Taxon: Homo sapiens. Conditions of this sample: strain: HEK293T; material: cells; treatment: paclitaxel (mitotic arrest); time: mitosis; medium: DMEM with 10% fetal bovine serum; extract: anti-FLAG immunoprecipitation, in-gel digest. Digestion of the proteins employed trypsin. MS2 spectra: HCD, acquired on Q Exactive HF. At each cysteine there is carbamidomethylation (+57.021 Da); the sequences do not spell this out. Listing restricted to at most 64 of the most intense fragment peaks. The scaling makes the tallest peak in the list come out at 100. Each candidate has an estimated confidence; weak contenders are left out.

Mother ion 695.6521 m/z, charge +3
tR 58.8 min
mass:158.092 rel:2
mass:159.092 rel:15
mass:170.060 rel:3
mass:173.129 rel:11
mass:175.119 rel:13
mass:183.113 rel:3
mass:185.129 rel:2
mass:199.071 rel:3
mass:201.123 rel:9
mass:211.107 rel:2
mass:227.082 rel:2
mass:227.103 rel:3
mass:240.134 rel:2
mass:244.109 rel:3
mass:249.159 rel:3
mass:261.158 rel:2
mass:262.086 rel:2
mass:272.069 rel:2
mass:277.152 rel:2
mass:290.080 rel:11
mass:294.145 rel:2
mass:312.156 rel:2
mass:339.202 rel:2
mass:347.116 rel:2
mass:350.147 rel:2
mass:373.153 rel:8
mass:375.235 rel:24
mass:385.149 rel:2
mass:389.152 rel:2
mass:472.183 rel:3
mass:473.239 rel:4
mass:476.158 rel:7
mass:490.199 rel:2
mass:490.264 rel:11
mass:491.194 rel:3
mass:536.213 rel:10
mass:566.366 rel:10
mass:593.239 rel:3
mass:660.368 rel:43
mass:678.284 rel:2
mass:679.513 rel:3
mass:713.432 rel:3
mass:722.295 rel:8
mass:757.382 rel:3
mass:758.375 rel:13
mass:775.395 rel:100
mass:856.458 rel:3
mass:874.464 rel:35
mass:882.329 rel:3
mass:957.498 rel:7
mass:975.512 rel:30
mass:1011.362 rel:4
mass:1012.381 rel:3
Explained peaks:
m/z 175.119: y1 +R
m/z 375.235: y3 +TV
m/z 490.264: y4 +D
m/z 660.368: y6 +GL
m/z 775.395: y7 +N(+0.98)
m/z 874.464: y8 +V
m/z 975.512: y9 +T
m/z 244.109: b2 +WG
m/z 373.153: b3 +E
m/z 536.213: b4 +Y
m/z 722.295: b5 +W
m/z 882.329: b6 +C
m/z 1011.362: b7 +E
m/z 158.092: y1-17
m/z 473.239: y4-17
m/z 757.382: y7-18
m/z 758.375: y7-17
m/z 856.458: y8-18
m/z 957.498: y9-18
m/z 173.129: int VT-28
m/z 183.113: int VT-18
m/z 201.123: int VT
m/z 262.086: int CE-28
m/z 272.069: int CE-18
m/z 290.080: int CE
m/z 347.116: int WC
m/z 389.152: int CEV
m/z 476.158: int WCE
m/z 490.199: int CEVT
m/z 159.092: imm. W
Best hit: WGEYWCEVTVN(+0.98)GLDTVR [99%]
Monoisotopic mass: 2083.9309 Da
Precursor error: +1.7 ppm
Explained intensity: 86%
Bond coverage: 13 of 16
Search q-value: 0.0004
Taxon: Homo sapiens
Measured neutral mass: 2083.934 Da
Order not fixed by the main ion series: W1-G2, G12-L13, T15-V16